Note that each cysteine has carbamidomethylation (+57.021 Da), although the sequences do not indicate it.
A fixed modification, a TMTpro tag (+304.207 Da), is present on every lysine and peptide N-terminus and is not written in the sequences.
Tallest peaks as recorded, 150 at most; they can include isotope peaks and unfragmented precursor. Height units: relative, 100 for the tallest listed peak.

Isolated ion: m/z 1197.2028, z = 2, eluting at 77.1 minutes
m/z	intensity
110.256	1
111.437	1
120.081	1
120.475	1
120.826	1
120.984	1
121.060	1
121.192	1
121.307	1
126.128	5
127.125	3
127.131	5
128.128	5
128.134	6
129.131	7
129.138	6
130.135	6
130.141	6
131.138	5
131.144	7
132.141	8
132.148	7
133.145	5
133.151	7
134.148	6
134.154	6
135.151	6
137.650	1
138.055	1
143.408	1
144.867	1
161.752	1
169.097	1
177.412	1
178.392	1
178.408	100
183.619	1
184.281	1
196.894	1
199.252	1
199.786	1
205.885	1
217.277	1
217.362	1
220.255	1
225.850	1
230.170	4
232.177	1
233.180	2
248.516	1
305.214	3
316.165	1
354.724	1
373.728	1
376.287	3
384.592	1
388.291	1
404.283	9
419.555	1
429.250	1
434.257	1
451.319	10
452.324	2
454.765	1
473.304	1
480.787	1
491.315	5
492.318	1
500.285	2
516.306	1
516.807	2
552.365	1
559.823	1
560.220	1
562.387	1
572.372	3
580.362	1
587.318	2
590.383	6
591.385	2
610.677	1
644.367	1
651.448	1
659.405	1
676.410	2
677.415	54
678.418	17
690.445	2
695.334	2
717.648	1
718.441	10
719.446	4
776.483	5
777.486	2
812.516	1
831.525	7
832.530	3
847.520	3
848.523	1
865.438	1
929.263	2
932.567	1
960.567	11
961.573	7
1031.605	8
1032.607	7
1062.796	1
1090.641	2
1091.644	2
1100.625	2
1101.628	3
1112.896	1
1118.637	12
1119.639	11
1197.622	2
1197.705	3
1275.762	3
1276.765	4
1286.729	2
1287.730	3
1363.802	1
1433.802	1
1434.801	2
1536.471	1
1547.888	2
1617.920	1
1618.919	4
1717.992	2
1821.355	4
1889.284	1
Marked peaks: 120.081 (imm(F)); 126.128 (reporter ion); 127.125 (reporter ion); 127.131 (reporter ion); 128.128 (reporter ion); 128.134 (reporter ion); 129.131 (reporter ion); 129.138 (reporter ion); 130.135 (reporter ion); 130.141 (reporter ion); 131.138 (reporter ion); 131.144 (reporter ion); 132.141 (reporter ion); 132.148 (reporter ion); 133.145 (reporter ion); 133.151 (reporter ion); 134.148 (reporter ion); 134.154 (reporter ion); 135.151 (reporter ion); 169.097 (PA internal); 305.214 (whole tag); 316.165 (PAF internal); 376.287 (a(1)); 404.283 (b(1)); 429.250 (PAFL internal); 451.319 (y(1)); 452.324 (y(1)+i); 473.304 (b(2)-H2O); 491.315 (b(2)); 492.318 (b(2)+i); 500.285 (PAFLA internal); 562.387 (a(3)); 572.372 (b(3)-H2O); 580.362 (y(2)); 590.383 (b(3)); 591.385 (b(3)+i); 659.405 (y(3)-H2O); 677.415 (y(3)); 678.418 (y(3)+i); 690.445 (a(4)); 718.441 (b(4)); 719.446 (b(4)+i); 776.483 (y(4)); 777.486 (y(4)+i); 831.525 (b(5)); 832.530 (b(5)+i); 847.520 (y(5)); 848.523 (y(5)+i); 932.567 (a(6)); 960.567 (b(6)); 961.573 (b(6)+i); 1031.605 (b(7)); 1032.607 (b(7)+i); 1090.641 (y(7)-NH3); 1091.644 (y(7)-NH3+i); 1100.625 (b(8)-H2O); 1101.628 (b(8)-H2O+i); 1118.637 (b(8)); 1119.639 (b(8)+i); 1275.762 (y(9)); 1276.765 (y(9)+i); 1286.729 (b(10)); 1287.730 (b(10)+i); 1433.802 (b(11)); 1434.801 (b(11)+i); 1617.920 (b(13))
Candidate: VSVQLEASPAFLAVPEK
Conf.: 0.99
Modified residues: only the fixed ones | Elemental formula: C98[13C]14H183N21[15N]4O31 | Precursor mass error: +2.0 ppm | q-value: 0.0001 | Protein: Alpha-2-macroglobulin (A2M, Q7SIH1) | Location: 826-842 | Residues whose order the peaks leave open: P9-A10

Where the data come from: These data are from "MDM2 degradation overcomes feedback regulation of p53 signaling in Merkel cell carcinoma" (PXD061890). The sample was sourced from Homo sapiens. The protein sample was treated with trypsin for digestion. Precursors were fragmented using HCD; instrument: Orbitrap Fusion Lumos.